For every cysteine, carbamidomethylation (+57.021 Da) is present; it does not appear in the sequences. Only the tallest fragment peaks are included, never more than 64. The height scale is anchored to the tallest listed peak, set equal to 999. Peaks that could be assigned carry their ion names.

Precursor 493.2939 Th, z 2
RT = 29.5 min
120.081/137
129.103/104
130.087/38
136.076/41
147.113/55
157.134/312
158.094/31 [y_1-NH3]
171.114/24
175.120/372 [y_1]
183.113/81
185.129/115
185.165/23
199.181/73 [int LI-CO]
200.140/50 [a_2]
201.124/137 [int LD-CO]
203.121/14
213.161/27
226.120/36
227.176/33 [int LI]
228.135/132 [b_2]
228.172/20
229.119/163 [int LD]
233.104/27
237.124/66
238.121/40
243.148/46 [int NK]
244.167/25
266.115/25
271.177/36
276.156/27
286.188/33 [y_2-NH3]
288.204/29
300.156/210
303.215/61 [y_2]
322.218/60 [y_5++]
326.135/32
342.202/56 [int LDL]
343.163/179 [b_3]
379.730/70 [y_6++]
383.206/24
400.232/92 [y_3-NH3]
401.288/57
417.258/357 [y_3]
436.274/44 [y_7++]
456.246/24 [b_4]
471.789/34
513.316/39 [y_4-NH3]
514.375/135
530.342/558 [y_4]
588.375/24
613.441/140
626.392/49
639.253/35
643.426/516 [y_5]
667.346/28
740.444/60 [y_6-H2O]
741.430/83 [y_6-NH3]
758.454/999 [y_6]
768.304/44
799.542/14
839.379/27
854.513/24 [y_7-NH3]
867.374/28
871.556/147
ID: [+43.0058]-ALDLINKR
How sure: 0.85
Alternatives: none close
Calculated monoisotopic mass: 984.5716 Da
Bonds covered: 7 of 7
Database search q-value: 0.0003
Protein match: Histidine-rich glycoprotein (HRG, P04196)
Protein's organism: Homo sapiens

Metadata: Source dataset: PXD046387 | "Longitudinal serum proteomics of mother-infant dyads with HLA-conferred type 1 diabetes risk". The sample material stems from Homo sapiens. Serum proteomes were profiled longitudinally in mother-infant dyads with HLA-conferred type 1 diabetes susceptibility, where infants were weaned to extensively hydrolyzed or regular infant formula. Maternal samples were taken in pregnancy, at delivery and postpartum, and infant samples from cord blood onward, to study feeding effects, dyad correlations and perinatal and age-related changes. The sample: material: serum; clinical group: HLA-conferred type 1 diabetes risk. Enzyme: trypsin. These are HCD spectra acquired on Q Exactive HF.